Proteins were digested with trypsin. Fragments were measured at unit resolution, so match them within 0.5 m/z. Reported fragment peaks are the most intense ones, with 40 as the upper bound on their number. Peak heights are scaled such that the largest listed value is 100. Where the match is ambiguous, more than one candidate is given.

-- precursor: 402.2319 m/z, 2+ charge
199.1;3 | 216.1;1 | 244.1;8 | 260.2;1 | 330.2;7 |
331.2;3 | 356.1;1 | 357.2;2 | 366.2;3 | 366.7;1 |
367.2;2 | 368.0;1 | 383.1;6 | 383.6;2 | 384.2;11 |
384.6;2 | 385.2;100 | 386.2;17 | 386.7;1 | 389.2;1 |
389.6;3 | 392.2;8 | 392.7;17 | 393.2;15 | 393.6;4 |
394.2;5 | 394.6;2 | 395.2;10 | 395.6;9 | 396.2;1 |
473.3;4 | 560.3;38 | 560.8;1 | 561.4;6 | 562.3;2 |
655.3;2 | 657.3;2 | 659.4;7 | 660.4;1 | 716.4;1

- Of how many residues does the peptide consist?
  9 residues.

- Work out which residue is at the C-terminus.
  K, lysine.

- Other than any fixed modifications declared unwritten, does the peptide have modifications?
  No modification to report.

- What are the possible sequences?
  SGVSAAALK
Match probability: 0.99

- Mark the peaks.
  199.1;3 unknown | 216.1;1 unknown | 244.1;8 b3 | 260.2;1 unknown | 330.2;7 y7++ |
331.2;3 unknown | 356.1;1 unknown | 357.2;2 unknown | 366.2;3 unknown | 366.7;1 unknown |
367.2;2 unknown | 368.0;1 unknown | 383.1;6 unknown | 383.6;2 unknown | 384.2;11 b5-H2O |
384.6;2 unknown | 385.2;100 y4-NH3 or b5-NH3 | 386.2;17 unknown | 386.7;1 unknown | 389.2;1 unknown |
389.6;3 unknown | 392.2;8 unknown | 392.7;17 unknown | 393.2;15 prec-H2O++ | 393.6;4 unknown |
394.2;5 unknown | 394.6;2 unknown | 395.2;10 unknown | 395.6;9 unknown | 396.2;1 unknown |
473.3;4 unknown | 560.3;38 y6 | 560.8;1 unknown | 561.4;6 unknown | 562.3;2 unknown |
655.3;2 unknown | 657.3;2 unknown | 659.4;7 y7 | 660.4;1 y7 isotope | 716.4;1 unknown

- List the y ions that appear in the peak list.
  y6 and y7.